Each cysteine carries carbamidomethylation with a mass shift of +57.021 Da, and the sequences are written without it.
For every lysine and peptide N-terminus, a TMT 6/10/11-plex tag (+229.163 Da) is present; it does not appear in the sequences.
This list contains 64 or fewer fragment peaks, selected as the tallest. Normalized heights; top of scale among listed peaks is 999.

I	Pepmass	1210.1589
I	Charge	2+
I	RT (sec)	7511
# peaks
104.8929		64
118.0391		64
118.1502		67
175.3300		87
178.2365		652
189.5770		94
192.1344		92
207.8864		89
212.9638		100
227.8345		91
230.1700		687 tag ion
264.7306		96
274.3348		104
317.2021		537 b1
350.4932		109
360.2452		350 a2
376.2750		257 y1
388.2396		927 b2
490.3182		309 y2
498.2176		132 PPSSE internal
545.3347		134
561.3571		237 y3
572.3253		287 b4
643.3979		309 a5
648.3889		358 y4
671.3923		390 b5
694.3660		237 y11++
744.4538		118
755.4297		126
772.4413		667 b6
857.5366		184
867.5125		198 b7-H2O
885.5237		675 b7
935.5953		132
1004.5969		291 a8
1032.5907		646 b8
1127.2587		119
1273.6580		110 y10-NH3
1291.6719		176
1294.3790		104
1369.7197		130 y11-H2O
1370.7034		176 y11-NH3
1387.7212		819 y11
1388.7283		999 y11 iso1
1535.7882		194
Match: SAPSVTLFPPSSEELSANK
Posterior probability: 99%
Chemical formula: C102[13C]8H177N23[15N]2O35; Calculated mass: 2418.3048 Da; Mass error: -0.6 ppm; Bond coverage: 11 of 18; Measured neutral mass: 2418.303 Da

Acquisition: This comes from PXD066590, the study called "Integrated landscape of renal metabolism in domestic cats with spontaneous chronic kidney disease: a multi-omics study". Organism(s): Felis catus. Sample details: material: kidney medulla. The proteins were cleaved with trypsin. Acquisition was done on Orbitrap Fusion Lumos.